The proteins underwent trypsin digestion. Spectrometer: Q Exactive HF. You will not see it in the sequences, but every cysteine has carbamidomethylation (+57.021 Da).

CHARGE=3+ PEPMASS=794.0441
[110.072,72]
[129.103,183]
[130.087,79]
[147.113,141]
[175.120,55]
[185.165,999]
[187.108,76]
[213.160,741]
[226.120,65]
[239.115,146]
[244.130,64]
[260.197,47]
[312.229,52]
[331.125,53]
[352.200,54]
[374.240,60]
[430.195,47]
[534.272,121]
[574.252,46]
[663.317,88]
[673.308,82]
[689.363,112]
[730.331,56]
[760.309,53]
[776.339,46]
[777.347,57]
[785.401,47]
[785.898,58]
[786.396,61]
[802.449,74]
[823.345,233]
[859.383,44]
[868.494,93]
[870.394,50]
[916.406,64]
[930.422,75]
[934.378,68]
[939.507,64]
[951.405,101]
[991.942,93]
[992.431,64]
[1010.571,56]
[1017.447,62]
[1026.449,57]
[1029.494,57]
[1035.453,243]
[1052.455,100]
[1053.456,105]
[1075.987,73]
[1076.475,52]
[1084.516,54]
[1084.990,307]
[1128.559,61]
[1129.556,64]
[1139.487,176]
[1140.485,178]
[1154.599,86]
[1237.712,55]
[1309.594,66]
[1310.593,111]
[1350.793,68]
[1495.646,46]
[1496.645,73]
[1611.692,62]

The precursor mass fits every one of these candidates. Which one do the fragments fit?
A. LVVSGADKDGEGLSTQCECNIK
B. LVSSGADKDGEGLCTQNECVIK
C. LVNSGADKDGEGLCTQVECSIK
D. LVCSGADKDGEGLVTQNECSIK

Select A (LVVSGADKDGEGLSTQCECNIK). How many b and y ions does each candidate match? 14 for A, 3 for B, 5 for C and 4 for D.

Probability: 0.99
Fragment matches: 185.165 = a2, 213.160 = b2, 823.345 = y6, 129.103 = y1-H2O, 1140.485 = y9+i, 1139.487 = y9, 147.113 = y1, 534.272 = y4, 1053.456 = y8+i, 951.405 = y7, 1052.455 = y8, 663.317 = y5, 130.087 = y1-NH3, 187.108 = int(VS), 1496.645 = y13+i, 934.378 = y7-NH3, 1309.594 = y11, 1129.556 = b12+i, 244.130 = int(DK), 1128.559 = b12, 374.240 = y3, 1026.449 = y19-NH3^2, 331.125 = int(SGAD), 312.229 = b3, 260.197 = y2, 430.195 = int(ADKD), 1495.646 = y13